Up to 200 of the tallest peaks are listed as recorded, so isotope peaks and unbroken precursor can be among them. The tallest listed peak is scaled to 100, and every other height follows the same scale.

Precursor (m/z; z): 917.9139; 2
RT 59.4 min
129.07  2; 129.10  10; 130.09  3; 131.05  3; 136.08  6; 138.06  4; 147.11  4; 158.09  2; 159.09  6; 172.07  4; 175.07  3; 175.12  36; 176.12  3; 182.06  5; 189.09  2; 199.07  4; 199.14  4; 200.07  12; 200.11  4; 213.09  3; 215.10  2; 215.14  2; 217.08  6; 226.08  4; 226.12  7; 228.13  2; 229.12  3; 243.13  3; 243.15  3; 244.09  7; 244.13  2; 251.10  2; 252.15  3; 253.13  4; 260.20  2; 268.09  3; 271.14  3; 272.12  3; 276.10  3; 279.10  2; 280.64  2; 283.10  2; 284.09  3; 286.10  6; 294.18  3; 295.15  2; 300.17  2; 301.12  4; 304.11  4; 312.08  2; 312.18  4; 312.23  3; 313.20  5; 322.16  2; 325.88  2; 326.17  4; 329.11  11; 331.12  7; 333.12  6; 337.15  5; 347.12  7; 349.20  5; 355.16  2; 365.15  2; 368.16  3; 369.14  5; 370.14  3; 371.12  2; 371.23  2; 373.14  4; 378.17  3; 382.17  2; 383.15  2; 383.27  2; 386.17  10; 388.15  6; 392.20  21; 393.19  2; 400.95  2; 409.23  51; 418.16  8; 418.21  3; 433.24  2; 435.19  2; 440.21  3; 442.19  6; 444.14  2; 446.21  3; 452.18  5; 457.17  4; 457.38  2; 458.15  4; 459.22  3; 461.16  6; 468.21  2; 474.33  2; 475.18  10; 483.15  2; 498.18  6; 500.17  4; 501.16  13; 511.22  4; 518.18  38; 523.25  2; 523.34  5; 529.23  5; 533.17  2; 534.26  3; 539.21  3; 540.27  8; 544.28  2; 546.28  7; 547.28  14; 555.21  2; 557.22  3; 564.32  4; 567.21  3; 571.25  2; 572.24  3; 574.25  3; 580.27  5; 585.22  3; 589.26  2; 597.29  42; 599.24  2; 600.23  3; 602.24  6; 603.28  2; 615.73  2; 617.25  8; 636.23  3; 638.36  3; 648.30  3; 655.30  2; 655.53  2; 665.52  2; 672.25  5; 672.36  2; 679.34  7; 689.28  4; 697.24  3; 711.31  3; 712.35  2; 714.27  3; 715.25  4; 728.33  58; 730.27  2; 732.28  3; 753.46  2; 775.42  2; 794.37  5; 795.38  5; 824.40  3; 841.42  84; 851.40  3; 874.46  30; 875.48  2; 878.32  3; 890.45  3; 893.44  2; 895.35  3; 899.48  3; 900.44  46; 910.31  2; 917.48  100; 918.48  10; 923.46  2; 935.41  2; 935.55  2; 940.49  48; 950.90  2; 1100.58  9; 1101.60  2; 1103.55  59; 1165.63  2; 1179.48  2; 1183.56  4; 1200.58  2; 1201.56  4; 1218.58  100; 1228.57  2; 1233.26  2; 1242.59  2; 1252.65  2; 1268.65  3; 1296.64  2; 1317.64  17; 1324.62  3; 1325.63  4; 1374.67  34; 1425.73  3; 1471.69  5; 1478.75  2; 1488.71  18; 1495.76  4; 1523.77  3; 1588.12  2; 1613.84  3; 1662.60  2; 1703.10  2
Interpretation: [Carbamyl]-SSENGVDYVIMGMPHR, 99%
Explained intensity: 57%; Cleavages seen: 14 of 15; Species: Homo sapiens; Measured neutral mass: 1833.813 Da
Annotated peaks: 131.05 (b1); 136.08 (Imm-Y); 158.09 (y1-NH3); 172.07 (int. NG); 175.12 (y1); 176.12 (y1 13C); 189.09 (int. SE-CO); 199.07 (int. SE-H2O); 200.07 (b2-H2O); 215.10 (int. VD); 217.08 (int. SE); 226.08 (int. EN-H2O); 244.09 (int. EN); 251.10 (int. DY-CO); 271.14 (int. NGV); 272.12 (int. GVD); 279.10 (int. DY); 283.10 (int. ENG-H2O); 295.15 (y2-NH3); 301.12 (int. ENG); 312.18 (y2); 329.11 (b3-H2O); 331.12 (int. SEN); 347.12 (b3); 378.17 (int. VDY); 386.17 (int. NGVD); 388.15 (int. SENG); 392.20 (y3-NH3); 409.23 (y3); 435.19 (int. GVDY); 444.14 (b4-NH3); 461.16 (b4); 500.17 (b5-H2O); 501.16 (b5-NH3); 518.18 (b5); 523.25 (y4-NH3); 540.27 (y4); 580.27 (y5-NH3); 589.26 (a6); 597.29 (y5); 599.24 (b6-H2O); 600.23 (b6-NH3); 617.25 (b6); 711.31 (y6-NH3); 714.27 (b7-H2O); 715.25 (b7-NH3); 728.33 (y6); 732.28 (b7); 824.40 (y7-NH3); 841.42 (y7); 878.32 (b8-NH3); 895.35 (b8); 923.46 (y8-NH3); 940.49 (y8); 1103.55 (y9); 1200.58 (y10-H2O); 1218.58 (y10); 1317.64 (y11); 1374.67 (y12); 1471.69 (y13-NH3); 1488.71 (y13)

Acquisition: The material is from Homo sapiens. Digestion was done with trypsin. Fragmentation method: HCD.